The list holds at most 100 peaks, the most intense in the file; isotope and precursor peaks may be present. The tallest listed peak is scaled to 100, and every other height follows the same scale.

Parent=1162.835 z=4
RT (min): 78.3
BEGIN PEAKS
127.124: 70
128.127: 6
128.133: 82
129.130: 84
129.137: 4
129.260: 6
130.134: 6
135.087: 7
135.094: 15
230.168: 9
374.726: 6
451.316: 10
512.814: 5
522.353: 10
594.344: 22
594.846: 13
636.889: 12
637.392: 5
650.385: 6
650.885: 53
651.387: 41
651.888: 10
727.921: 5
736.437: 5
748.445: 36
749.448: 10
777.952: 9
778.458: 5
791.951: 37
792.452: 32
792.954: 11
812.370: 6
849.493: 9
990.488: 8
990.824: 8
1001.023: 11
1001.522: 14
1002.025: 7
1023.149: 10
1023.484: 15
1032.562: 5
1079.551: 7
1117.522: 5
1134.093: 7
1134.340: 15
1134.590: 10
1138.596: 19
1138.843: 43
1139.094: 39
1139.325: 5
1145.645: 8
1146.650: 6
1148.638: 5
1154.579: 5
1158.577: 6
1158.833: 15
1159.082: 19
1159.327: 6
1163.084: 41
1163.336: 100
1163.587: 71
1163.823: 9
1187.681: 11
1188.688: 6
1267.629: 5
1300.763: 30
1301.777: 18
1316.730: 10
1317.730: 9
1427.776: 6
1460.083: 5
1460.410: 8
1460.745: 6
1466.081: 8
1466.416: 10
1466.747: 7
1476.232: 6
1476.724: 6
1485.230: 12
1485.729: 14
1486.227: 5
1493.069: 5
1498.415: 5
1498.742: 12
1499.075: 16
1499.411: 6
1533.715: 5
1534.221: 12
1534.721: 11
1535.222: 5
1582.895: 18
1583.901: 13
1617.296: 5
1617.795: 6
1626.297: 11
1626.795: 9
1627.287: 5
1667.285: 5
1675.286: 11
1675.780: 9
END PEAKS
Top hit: [+304.2071]-TGK[+304.2071]EYIPGQPPLSQSSDSS[+79.9663]PTRNSEPAGLETPEAK[+304.2071] 0.80; or [+304.2071]-TGK[+304.2071]EYIPGQPPLSQSSDS[+79.9663]SPTRNSEPAGLETPEAK[+304.2071] 0.10
The doubt is over which residue is modified.
Source protein: Bifunctional glutamate/proline--tRNA ligase (EPRS1, P07814)
Position in protein: 868-902
Taxon: Homo sapiens
Observed mass: 4647.311 Da
Fragment annotation for the first candidate: y1 451.316 | y2 522.353 | y4 748.445 | y4^2 374.726 | y5 849.493 | y8 1148.638 | y10 1316.730 | y16^2 1001.023 | y26^2 1533.715 | b4^2 512.814 | b5 1187.681 | b5^2 594.344 | b6 1300.763 | b6^2 650.885 | b8^2 727.921 | b9 1582.895 | b9^2 791.951 | parent-NH3^4 1158.577 | reporter 127.124 | reporter 128.127 | reporter 128.133 | reporter 129.130 | reporter 129.137 | reporter 130.134 | b5^2 isotope 594.846 | b6^2 isotope 651.387 | b6^2 2nd isotope 651.888 | y4 isotope 749.448 | b9^2 isotope 792.452 | b9^2 2nd isotope 792.954 | y16^2 isotope 1001.522 | y16^2 2nd isotope 1002.025 | parent-NH3^4 isotope 1158.833 | parent-NH3^4 2nd isotope 1159.082 | parent-NH3^4 3rd isotope 1159.327 | b5 isotope 1188.688 | b6 isotope 1301.777 | y10 isotope 1317.730 | y26^2 isotope 1534.221 | y26^2 2nd isotope 1534.721 | y26^2 3rd isotope 1535.222 | b9 isotope 1583.901

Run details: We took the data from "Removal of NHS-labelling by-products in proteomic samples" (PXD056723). The study covers Homo sapiens and Bos taurus. Recorded for this sample: strain: Expi293; material: cell line tryptic peptides; treatment: pooled quench conditions; extract: phosphopeptide enriched (Zr IMAC); pooled channels: Tris, hydroxylamine, methylamine quench. Proteins were digested with trypsin. Note that the data were acquired on Orbitrap Ascend with HCD fragmentation.